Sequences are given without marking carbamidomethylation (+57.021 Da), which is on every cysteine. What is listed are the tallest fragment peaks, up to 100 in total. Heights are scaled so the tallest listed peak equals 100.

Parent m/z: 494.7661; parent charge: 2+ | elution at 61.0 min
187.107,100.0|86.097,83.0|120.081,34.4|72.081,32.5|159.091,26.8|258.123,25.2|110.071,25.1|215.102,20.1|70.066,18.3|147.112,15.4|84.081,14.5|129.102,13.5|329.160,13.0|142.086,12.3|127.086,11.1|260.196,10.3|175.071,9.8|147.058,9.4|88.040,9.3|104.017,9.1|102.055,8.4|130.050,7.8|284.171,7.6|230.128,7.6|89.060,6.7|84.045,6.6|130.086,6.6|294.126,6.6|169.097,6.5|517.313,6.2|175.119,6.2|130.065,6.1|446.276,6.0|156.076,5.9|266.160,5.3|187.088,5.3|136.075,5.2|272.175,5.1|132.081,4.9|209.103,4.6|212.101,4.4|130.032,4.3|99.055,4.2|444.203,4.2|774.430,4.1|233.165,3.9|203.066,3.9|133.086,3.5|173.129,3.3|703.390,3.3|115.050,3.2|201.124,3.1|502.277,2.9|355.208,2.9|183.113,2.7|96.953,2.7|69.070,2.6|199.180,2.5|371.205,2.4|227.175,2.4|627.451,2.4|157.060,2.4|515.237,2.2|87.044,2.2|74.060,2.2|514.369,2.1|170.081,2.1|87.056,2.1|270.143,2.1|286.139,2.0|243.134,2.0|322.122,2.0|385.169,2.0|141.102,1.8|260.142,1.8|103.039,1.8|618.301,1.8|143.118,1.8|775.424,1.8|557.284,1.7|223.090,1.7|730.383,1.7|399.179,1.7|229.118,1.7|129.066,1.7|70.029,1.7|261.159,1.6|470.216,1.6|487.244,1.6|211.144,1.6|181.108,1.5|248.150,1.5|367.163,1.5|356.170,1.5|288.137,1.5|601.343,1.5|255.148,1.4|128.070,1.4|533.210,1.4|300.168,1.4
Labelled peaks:
y1 +K 147.112
y2 +L 260.196
y3 +W 446.276
y4 +A 517.313
y5 +W 703.390
y6 +A 774.430
b2 +DV 215.102
b3 +A 286.139
y1-18 129.102
y1-17 130.086
a1 88.040
a2 187.107
AW-28 internal 230.128
AW internal 258.123
WL-28 internal 272.175
WL internal 300.168
AWA internal 329.160
AWL internal 371.205
WAW internal 444.203
AWAW internal 515.237
WAWL internal 557.284
immonium V 72.081
immonium K-17 84.081
immonium L/I 86.097
immonium W 159.091
Peptide: DVAWAWLK
ID confidence: 99%
PTMs: none | Monoisotopic mass: 987.5178 Da | Precursor error: -0.2 ppm | Explained intensity: 55%

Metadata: Enzymatic digestion was performed using trypsin. Fragmentation method: HCD.